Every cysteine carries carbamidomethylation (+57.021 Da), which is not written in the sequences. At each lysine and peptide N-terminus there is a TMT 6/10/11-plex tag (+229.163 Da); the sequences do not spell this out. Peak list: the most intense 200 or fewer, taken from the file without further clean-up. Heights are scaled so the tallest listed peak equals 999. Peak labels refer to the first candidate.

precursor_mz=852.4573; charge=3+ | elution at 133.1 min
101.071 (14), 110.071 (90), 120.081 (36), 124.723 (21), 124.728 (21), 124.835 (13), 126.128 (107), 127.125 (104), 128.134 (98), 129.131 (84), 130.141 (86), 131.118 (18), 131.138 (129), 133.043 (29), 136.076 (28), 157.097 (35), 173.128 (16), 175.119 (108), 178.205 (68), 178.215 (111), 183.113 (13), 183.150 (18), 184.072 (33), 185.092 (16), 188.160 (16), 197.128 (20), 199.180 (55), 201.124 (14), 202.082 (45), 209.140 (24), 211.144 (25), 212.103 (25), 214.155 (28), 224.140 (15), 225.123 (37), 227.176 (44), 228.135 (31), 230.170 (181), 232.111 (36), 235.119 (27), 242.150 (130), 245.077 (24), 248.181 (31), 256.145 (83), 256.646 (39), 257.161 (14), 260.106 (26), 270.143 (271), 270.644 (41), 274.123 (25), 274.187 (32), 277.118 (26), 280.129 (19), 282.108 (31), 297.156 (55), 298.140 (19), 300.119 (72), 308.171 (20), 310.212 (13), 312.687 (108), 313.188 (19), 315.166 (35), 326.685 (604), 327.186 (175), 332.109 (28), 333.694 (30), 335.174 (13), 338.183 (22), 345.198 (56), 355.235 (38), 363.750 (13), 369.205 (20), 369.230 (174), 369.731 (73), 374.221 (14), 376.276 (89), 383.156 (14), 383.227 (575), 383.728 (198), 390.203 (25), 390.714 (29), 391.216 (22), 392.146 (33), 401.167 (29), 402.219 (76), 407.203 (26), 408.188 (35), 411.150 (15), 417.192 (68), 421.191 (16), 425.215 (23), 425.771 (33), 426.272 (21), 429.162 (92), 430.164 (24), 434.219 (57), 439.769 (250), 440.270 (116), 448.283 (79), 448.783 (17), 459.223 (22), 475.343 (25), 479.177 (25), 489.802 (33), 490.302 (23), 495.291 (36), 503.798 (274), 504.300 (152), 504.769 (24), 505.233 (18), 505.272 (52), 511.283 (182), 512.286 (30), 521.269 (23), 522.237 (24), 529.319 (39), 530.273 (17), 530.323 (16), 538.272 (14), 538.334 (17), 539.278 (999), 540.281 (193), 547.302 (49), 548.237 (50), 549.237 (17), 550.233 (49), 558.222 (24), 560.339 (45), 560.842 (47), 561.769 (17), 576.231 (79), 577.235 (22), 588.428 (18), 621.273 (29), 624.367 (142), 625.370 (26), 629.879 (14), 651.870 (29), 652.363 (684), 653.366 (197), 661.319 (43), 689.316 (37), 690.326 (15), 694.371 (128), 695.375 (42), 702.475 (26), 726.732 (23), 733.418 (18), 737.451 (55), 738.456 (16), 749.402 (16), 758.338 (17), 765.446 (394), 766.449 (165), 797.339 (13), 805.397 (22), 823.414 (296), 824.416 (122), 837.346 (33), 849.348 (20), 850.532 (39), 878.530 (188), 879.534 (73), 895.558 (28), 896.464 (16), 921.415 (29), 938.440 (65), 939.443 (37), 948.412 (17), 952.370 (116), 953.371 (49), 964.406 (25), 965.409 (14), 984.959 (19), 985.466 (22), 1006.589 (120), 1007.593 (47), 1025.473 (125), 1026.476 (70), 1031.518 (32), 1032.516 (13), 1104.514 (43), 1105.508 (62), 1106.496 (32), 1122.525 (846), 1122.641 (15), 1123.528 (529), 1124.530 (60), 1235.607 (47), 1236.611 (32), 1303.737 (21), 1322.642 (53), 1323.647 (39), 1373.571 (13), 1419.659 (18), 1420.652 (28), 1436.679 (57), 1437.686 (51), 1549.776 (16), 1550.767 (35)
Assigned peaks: y1 +R at 175.119 | y2 +V at 274.187 | y3 +C at 434.219 | y4 +L at 547.302 | y5 +F at 694.371 | y6 +E at 823.414 | y7 +D at 938.440 | y8 +S at 1025.473 | y9 +P at 1122.525 | y9++ at 561.769 | y10 +I at 1235.607 | y11 +S at 1322.642 | y12 +N at 1436.679 | y13 +L at 1549.776 | b1 +D at 345.198 | b2 +G at 402.219 | b3 +H at 539.278 | b3++ at 270.143 | b4 +I at 652.363 | b4++ at 326.685 | b5 +I at 765.446 | b5++ at 383.227 | b6 +L at 878.530 | b6++ at 439.769 | b7 +Q at 1006.589 | b7++ at 503.798 | b8++ +L at 560.339 | y2-NH3 at 257.161 | y3-NH3 at 417.192 | y4-NH3 at 530.273 | y6-H2O at 805.397 | y7-NH3 at 921.415 | y9-H2O at 1104.514 | y9-NH3 at 1105.508 | y12-NH3 at 1419.659 | b3-H2O at 521.269 | b10-H2O++ at 651.870 | a2 at 374.221 | a3 at 511.283 | a4 at 624.367 | a5 at 737.451 | a6 at 850.532 | int(PS-CO) at 157.097 | int(SI-CO) at 173.128 | int(SI-H2O) at 183.113 | int(IP-CO) at 183.150 | int(NS-H2O) at 184.072 | int(PS) at 185.092 | int(II-CO) at 199.180 | int(SI) at 201.124 | int(NS) at 202.082 | int(IP) at 211.144 | int(LQ-CO) at 214.155 | int(II) at 227.176 | int(LN) at 228.135 | int(CV-CO) at 232.111 | int(LQ) at 242.150 | int(DE) at 245.077 | int(CV) at 260.106 | int(LC) at 274.123 | int(EF) at 277.118 | int(PSD-H2O) at 282.108 | int(LNS-H2O) at 297.156 | int(PSD) at 300.119 | int(GHI) at 308.171 | int(LNS) at 315.166 | int(SDE) at 332.109 | int(ILQ) at 355.235 | int(EFL) at 390.203 | int(DEF) at 392.146 | int(FLC) at 421.191 | int(PSDE) at 429.162 | int(SDEF) at 479.177 | int(DEFL) at 505.233 | int(EFLC) at 550.233 | int(PSDEF) at 576.231 | int(PSDEFL) at 689.316 | Imm-Q at 101.071 | Imm-H at 110.071 | Imm-F at 120.081 | Imm-C(cam) at 133.043 | cleaved tag at 230.170 | reporter ion at 126.128 | reporter ion at 127.125 | reporter ion at 128.134 | reporter ion at 129.131 | reporter ion at 130.141 | reporter ion at 131.138 | b3++ M+1 at 270.644 | b4++ M+1 at 327.186 | b5++ M+1 at 383.728 | int(PSDE) M+1 at 430.164 | b6++ M+1 at 440.270 | b7++ M+1 at 504.300 | a3 M+1 at 512.286 | b3 M+1 at 540.281 | b8++ M+1 at 560.842 | int(PSDEF) M+1 at 577.235 | a4 M+1 at 625.370 | b4 M+1 at 653.366 | int(PSDEFL) M+1 at 690.326 | y5 M+1 at 695.375 | a5 M+1 at 738.456 | b5 M+1 at 766.449 | y6 M+1 at 824.416 | b6 M+1 at 879.534 | y7 M+1 at 939.443 | b7 M+1 at 1007.593 | y8 M+1 at 1026.476 | y9 M+1 at 1123.528 | y9 M+2 at 1124.530 | y10 M+1 at 1236.611 | y11 M+1 at 1323.647 | y12-NH3 M+1 at 1420.652 | y12 M+1 at 1437.686
Candidate: DGHIILQLNSIPSDEFLCVR
Est. probability: 99%
PTMs: only the fixed ones
Mass error: +3.3 ppm
Explained intensity: 82%
Bonds covered: 19 of 19
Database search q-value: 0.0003
Observed mass: 2554.350 Da
Residues the ladder does not order: none

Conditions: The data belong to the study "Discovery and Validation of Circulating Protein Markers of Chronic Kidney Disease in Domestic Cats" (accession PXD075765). This one is from Felis catus. The study sought serum protein biomarkers for early detection of chronic kidney disease in domestic cats. Serum from cats with chronic kidney disease and healthy control cats was profiled by shotgun proteomics in two independent cohorts. Peptides were generated by digestion with trypsin. The mass spectrometer was Orbitrap Fusion Lumos.